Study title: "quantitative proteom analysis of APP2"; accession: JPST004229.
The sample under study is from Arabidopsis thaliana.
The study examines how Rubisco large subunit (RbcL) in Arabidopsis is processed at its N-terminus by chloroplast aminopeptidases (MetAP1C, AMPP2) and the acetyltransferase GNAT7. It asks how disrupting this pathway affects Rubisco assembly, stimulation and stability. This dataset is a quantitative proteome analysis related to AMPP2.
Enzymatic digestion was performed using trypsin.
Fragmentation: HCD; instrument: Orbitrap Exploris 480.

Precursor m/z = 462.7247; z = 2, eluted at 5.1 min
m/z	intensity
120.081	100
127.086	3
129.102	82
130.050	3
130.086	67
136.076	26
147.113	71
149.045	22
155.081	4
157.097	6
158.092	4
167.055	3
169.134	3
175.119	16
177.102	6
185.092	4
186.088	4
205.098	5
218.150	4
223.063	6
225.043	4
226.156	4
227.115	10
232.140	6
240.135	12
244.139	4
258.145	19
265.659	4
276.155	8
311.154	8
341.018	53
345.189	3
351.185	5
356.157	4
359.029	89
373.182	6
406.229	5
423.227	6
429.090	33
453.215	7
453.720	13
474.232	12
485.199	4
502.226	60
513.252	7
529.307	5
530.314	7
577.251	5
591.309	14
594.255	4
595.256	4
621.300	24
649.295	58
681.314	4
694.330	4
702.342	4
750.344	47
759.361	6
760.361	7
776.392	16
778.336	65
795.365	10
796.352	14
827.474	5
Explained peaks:
  147.113 y(1)
  276.155 y(2)
  423.227 y(3)
  681.314 y(5)
  244.139 b(2)
  373.182 b(3)
  502.226 b(4)
  649.295 b(5)
  778.336 b(6)
  129.102 y(1)-H2O
  130.086 y(1)-NH3
  258.145 y(2)-H2O
  227.115 b(2)-NH3
  356.157 b(3)-NH3
  485.199 b(4)-NH3
  345.189 a(3)
  474.232 a(4)
  621.300 a(5)
  750.344 a(6)
  453.720 precursor-H2O(2+)
  120.081 F immonium
Candidate: SREEFEK (confidence 0.99)
Modifications: none
Formula: C39H61N11O15
Monoisotopic mass: 923.4349 Da
Mass error: -0.0 ppm
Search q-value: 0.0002
Residues whose order the peaks leave open: S1-R2